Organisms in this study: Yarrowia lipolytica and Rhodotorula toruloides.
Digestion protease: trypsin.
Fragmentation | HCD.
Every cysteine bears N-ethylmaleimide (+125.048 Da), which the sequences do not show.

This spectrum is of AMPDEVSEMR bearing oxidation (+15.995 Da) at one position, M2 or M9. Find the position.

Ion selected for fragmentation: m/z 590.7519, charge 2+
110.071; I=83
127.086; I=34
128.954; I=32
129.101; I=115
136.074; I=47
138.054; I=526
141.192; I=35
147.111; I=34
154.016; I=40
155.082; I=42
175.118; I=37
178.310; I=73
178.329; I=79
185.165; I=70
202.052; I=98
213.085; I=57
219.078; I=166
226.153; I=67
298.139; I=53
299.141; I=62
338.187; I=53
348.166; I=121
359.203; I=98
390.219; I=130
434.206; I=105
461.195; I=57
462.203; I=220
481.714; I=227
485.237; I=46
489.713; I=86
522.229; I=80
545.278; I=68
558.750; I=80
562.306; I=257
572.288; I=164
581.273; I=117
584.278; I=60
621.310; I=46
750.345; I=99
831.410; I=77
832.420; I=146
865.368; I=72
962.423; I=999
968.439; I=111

Judged by b2 at 219.078, y8++ at 481.714 and y8 at 962.423, the fit is to M2 and not to M9. The site is M2: AM(ox)PDEVSEMR.

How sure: 0.99
Peaks accounted for: 155.082 is b2-CH4SO, 175.118 is y1, 219.078 is b2, 481.714 is y8++, 522.229 is y4, 558.750 is prec-CH4SO++, 750.345 is y6, 865.368 is y7, 962.423 is y8